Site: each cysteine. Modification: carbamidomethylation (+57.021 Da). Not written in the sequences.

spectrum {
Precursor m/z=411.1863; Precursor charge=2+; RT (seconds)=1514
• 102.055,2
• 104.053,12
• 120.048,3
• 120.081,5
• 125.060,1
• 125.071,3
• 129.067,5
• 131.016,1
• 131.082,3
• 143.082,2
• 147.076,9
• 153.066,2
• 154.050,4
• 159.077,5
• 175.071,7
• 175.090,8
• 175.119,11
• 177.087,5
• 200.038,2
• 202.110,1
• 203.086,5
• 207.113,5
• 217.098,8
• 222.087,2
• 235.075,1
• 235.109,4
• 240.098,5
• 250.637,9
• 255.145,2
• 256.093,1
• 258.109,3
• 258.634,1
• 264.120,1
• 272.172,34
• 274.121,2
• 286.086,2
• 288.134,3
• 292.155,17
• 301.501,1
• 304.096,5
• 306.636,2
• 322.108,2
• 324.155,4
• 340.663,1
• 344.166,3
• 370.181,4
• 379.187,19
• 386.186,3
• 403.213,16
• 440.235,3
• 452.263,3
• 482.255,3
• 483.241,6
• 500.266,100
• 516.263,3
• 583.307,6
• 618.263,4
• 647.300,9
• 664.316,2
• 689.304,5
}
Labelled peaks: 175.119 = y1 +R, 403.213 = y3 +PM, 500.266 = y4 +P, 250.637 = y4^2, 647.300 = y5 +M[Oxidation], 324.155 = y5^2, 175.071 = b2 +SS, 322.108 = b3 +M[Oxidation], 386.186 = y3-NH3, 482.255 = y4-H2O, 483.241 = y4-NH3, 583.307 = y5-CH4SO, 292.155 = y5-CH4SO^2, 258.109 = b3-CH4SO, 304.096 = b3-H2O, 147.076 = a2, 379.187 = parent-CH4SO^2, 235.075 = internal SM[Oxidation], 104.053 = imm. M
ID: SSM[Oxidation]PPMR
ID confidence: 95%
Mods: oxidation on M3; Molecular formula: C32H56N10O11S2; Precursor mass error: +1.1 ppm; Bond coverage: 4 of 6; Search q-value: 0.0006; Species: Gallus gallus; Order not fixed by the main ion series: P5-M6

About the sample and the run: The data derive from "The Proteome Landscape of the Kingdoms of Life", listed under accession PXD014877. Sample conditions: organism: Gallus gallus; fraction: high-pH fraction 7. The protein sample was treated with trypsin for digestion. Tandem mass spectra were obtained on Q Exactive by means of HCD fragmentation.